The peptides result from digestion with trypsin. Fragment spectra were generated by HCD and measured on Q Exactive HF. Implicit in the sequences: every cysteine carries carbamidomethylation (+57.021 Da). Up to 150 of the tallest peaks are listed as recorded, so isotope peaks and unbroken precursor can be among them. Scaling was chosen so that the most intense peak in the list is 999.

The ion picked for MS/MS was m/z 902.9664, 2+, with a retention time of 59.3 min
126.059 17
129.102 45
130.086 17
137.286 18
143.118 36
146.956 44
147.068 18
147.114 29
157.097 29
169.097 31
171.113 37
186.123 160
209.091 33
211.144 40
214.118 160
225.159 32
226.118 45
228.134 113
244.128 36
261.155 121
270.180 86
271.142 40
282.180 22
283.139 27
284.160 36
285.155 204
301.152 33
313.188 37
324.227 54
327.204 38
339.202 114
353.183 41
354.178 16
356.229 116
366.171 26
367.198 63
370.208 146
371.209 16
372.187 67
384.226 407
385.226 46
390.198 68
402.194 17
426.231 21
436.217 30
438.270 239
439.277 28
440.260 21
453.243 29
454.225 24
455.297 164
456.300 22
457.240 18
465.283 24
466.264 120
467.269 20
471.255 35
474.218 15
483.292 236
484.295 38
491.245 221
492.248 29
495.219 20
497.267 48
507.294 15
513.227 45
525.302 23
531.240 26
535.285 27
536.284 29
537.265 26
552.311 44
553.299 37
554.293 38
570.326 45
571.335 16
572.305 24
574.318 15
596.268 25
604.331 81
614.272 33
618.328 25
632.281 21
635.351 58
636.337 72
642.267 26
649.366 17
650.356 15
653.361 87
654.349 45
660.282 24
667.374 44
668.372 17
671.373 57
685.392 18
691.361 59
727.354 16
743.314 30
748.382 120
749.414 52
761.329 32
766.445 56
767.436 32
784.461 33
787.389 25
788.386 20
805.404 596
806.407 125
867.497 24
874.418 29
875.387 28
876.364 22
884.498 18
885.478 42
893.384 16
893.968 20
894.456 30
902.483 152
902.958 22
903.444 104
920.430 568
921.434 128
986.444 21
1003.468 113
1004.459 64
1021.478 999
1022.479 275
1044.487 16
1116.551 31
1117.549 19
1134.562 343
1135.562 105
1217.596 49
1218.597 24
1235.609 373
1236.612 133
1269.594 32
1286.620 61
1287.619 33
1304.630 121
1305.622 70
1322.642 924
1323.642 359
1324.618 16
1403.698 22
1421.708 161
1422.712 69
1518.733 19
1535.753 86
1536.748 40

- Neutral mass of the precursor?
  1803.918 Da. Working: subtract the proton mass 1.00728 from the m/z, then multiply by 2.

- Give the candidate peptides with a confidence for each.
  VGINVSTITN(deam)GGSLTENK - 99%

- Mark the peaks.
  * 1021.478 = y10
* 1322.642 = y13
* 805.404 = y8
* 920.430 = y9
* 384.226 = b4
* 1235.609 = y12
* 1323.642 = y13+i
* 1134.562 = y11
* 1022.479 = y10+i
* 483.292 = b5
* 491.245 = y4
* 285.155 = int(GIN)
* 455.297 = a5
* 1421.708 = y14
* 214.118 = int(NV)
* 186.123 = int(NV-CO)
* 1236.612 = y12+i
* 921.434 = y9+i
* 806.407 = y8+i
* 261.155 = y2
* 1304.630 = y13-H2O
* 466.264 = b5-NH3
* 748.382 = y7
* 356.229 = a4
* 1003.468 = y10-H2O
* 228.134 = int(IN)
* 1135.562 = y11+i
* 653.361 = b7-H2O
* 270.180 = b3
* 1535.753 = y15
* 604.331 = y5
* 1305.622 = y13-H2O+i
* 1422.712 = y14+i
* 390.198 = y3
* 372.187 = y3-H2O
* 367.198 = b4-NH3
* 691.361 = y6
* 671.373 = b7
* 766.445 = b8-H2O
* 1217.596 = y12-H2O
* 385.226 = b4+i
* 654.349 = b7-NH3
* 570.326 = b6
* 129.102 = a2
* 552.311 = b6-H2O
* 1536.748 = y15+i
* 484.295 = b5+i
* 327.204 = int(INV)
* 553.299 = b6-NH3
* 171.113 = int(GI)
* 244.128 = y2-NH3
* 143.118 = int(GI-CO)
* 784.461 = b8
* 301.152 = int(NVS)
* 767.436 = b8-NH3
* 1116.551 = y11-H2O
* 894.456 = parent-NH3(2+)
* 147.114 = y1
* 157.097 = b2
* 492.248 = y4+i
* 283.139 = int(NVS-H2O)
* 787.389 = y8-H2O
* 1218.597 = y12-H2O+i
* 465.283 = b5-H2O
* 867.497 = b9-H2O
* 1403.698 = y14-H2O
* 456.300 = a5+i
* 788.386 = y8-H2O+i
* 467.269 = b5-NH3+i
* 893.968 = parent-H2O(2+)
* 1117.549 = y11-H2O+i
* 1518.733 = y15-NH3
* 402.194 = int(NVST)
* 130.086 = y1-NH3
* 474.218 = y4-NH3

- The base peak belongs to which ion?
  That peak, m/z 1021.478, is y10: the last 10 residues (TNGGSLTENK), charge 1+.

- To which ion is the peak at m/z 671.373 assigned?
  m/z: 671.373 | Ion: b7 | Description: the first 7 residues (VGINVST), charge 1+